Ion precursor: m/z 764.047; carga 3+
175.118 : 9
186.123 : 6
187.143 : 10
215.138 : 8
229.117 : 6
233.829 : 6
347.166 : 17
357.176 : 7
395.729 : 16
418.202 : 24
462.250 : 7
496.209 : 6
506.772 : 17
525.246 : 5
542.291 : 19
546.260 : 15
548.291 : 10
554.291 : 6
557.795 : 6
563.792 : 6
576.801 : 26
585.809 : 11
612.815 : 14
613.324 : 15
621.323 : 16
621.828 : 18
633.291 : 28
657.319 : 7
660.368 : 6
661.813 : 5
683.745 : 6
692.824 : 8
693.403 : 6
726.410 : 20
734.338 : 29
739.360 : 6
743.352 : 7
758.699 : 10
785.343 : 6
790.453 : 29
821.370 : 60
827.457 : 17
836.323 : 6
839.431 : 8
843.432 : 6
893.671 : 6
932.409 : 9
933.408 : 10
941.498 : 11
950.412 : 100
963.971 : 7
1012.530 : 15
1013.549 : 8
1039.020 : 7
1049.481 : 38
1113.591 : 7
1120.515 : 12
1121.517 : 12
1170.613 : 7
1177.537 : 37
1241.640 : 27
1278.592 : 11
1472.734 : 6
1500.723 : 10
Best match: [Carbamidomethyl]-KAEGVALTNATGAVESTSQAGDR
Estimated confidence: 0.70
Also possible: K[Carbamidomethyl]AEGVALTNATGAVESTSQAGDR 0.15
These differ only in where the modification sits.
Protein: Protein kinase C and casein kinase substrate in neurons protein 1 (PACSIN1, Q9BY11)
Position in protein: 322-344
Interpreted peaks for the leading candidate: y1 175.118, b1 186.123, internal LT-CO 187.143, internal LT 215.138, internal VE 229.117, y3 347.166, internal AEGV 357.176, y4 418.202, b9-H2O 2+ 462.250, b10 2+ 506.772, y10 2+ 525.246, b5 542.291, y5 546.260, b11-H2O 2+ 548.291, b12-H2O 2+ 576.801, b12 2+ 585.809, b13-NH3 2+ 612.815, b6 613.324, b13 2+ 621.323, b13 2+ 13C 621.828, y6 633.291, b7 726.410, y7 734.338, y8 821.370, b8 827.457, y9-H2O 932.409, y9-H2O 13C 933.408, b9 941.498, y9 950.412, b20-NH3 2+ 963.971, b10 1012.530, y10 1049.481, b11 1113.591, y11 1120.515, y11 13C 1121.517, b12 1170.613, y12 1177.537, b13 1241.640, y13 1278.592

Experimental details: Derived from Homo sapiens. The protein sample was treated with trypsin for digestion. Run on Orbitrap Fusion Lumos, fragmented with HCD.